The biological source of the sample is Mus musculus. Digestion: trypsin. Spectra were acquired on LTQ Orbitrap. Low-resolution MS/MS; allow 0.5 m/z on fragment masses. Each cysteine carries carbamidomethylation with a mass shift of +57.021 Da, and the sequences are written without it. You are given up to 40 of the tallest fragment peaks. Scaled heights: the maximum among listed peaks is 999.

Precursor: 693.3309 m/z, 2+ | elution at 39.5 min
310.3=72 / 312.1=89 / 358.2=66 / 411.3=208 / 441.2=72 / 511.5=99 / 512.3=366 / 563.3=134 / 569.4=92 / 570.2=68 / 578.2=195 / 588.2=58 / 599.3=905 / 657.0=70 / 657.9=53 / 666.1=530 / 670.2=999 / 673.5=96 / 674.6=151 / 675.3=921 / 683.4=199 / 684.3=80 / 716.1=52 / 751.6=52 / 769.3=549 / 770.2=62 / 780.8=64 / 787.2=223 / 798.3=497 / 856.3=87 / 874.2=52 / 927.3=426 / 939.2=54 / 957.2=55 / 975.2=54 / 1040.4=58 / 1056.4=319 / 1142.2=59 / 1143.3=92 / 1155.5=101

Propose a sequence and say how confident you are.
1) ETVEEQASTTER[+6.0201] (confidence 99%)

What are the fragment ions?
312.1 = b3-H2O, 411.3 = y3, 441.2 = b4-H2O, 512.3 = y4, 569.4 = y10-H2O²⁺, 578.2 = y10²⁺, 588.2 = b5, 599.3 = y5, 670.2 = y6, 716.1 = b6, 769.3 = b7-H2O, 787.2 = b7, 798.3 = y7, 856.3 = b8-H2O, 874.2 = b8, 927.3 = y8, 975.2 = b9, 1056.4 = y9, 1155.5 = y10

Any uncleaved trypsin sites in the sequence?
No missed cleavages.

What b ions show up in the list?
b5, b6, b7, b8 and b9.